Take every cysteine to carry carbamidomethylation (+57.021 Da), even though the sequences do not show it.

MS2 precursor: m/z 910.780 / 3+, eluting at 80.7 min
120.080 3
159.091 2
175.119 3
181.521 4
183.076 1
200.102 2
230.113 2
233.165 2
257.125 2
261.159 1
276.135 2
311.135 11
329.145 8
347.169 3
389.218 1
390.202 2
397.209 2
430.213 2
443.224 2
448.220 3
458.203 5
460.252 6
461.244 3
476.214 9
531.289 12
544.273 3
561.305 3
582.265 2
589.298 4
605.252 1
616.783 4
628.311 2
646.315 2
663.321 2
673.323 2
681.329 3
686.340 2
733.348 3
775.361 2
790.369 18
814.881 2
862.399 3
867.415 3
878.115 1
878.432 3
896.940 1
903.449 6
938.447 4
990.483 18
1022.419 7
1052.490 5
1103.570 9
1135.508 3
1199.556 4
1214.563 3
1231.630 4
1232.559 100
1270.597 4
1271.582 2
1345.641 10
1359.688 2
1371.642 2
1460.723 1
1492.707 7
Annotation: {"175.119": "y1", "460.252": "y4", "531.289": "y5", "646.315": "y6", "733.348": "y7", "790.369": "y8", "903.449": "y9", "990.483": "y10", "1103.570": "y11", "1231.630": "y12", "1359.688": "y13", "1460.723": "y14", "896.940": "y17²⁺", "582.265": "b6", "681.329": "b7", "867.415": "b8", "938.447": "b9", "1052.490": "b10", "1199.556": "b11", "1270.597": "b12", "1371.642": "b13", "443.224": "y4-NH3", "628.311": "y6-H2O", "663.321": "b7-H2O", "448.220": "int(FATQ)", "120.080": "F immonium", "159.091": "W immonium"}
Peptide call: GSVNHSVWANFATQQLSIGSDAPSTR (prob. 99%)
Molecular formula: C117H180N36O40; Calculated monoisotopic mass: 2729.3158 Da; Bond coverage: 18 of 25; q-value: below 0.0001; Precursor neutral mass: 2729.318 Da; Order not fixed by the main ion series: G1-S6, P23-T25
Likely interfering peptide: EAQFLPICSGLEEGDR/2 at m/z 910.93, with b3 329.145, y3 347.169, b4 476.214, b5 589.298, y5 605.252, y7 775.361, y9 1022.419, y10 1135.508, y11 1232.559, b12 1345.641, y13 1492.707

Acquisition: Species: Toxoplasma gondii ME49. Recorded for this sample: strain: ME49; extract: in-gel tryptic digest. Protease: trypsin. The data come from Orbitrap Eclipse.